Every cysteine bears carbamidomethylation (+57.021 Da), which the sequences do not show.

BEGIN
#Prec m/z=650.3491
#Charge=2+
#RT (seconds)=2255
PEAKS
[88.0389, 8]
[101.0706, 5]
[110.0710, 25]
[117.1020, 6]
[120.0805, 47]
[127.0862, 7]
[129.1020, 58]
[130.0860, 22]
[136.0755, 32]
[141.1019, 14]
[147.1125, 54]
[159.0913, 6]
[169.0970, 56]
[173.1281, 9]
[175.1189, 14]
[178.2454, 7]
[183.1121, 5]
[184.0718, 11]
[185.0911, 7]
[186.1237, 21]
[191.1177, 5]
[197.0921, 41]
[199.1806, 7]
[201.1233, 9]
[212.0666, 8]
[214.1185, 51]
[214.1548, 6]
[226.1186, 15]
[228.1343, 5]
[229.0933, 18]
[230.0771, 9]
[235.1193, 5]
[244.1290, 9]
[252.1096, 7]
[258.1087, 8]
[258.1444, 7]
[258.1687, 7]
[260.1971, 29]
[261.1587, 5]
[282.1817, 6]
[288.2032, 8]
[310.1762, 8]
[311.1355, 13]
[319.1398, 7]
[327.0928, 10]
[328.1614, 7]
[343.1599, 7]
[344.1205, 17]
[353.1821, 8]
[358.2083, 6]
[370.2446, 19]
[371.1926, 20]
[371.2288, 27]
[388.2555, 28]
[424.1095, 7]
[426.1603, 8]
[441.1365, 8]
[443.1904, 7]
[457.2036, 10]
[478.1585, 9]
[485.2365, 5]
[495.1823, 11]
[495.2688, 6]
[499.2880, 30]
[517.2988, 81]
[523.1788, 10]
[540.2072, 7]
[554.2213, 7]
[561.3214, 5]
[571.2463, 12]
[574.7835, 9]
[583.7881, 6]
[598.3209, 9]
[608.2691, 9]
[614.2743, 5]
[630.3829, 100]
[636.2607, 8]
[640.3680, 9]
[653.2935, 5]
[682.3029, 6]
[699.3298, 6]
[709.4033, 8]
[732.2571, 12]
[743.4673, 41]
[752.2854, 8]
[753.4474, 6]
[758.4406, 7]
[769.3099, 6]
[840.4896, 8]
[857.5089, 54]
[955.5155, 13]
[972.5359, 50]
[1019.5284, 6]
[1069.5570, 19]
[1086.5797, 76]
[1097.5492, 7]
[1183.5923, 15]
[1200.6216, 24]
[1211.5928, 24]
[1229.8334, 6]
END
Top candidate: VNNDNLLEQLK, secure
Modified residues: none
Formula: C55H94N16O20
Matched intensity: 62%
Bonds covered: 10 of 10
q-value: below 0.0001
Precursor neutral mass: 1298.684 Da
Assignments:
y1	147.1125
y2	260.1971
y3	388.2555
y4	517.2988
y5	630.3829
y6	743.4673
y7	857.5089
y8	972.5359
y9	1086.5797
y10	1200.6216
b2	214.1185
b3	328.1614
b4	443.1904
y1-H2O	129.1020
y1-NH3	130.0860
y3-H2O	370.2446
y3-NH3	371.2288
y4-H2O	499.2880
y7-NH3	840.4896
y8-NH3	955.5155
y9-NH3	1069.5570
y10-NH3	1183.5923
b2-NH3	197.0921
b3-NH3	311.1355
b4-NH3	426.1603
b5-NH3	540.2072
b6-NH3	653.2935
a2	186.1237
internal NL	228.1343
internal NN	229.0933
internal ND	230.0771
internal EQ	258.1087
internal DNL	343.1599
internal NND	344.1205
internal LEQ-H2O	353.1821
internal LEQ	371.1926
internal NDNL	457.2036
D immonium	88.0389
Q immonium	101.0706

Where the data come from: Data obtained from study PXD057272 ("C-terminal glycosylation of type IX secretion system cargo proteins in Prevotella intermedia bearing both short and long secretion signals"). In terms of species, the sample is from Prevotella intermedia ATCC 25611 = DSM 20706. Sample details: strain: ATCC 25611; medium: brain-heart infusion and tryptic soy broth with hemin, vitamin K and cysteine; time: 24 h growth. Protease used: trypsin. Acquisition instrument: Orbitrap Fusion Lumos.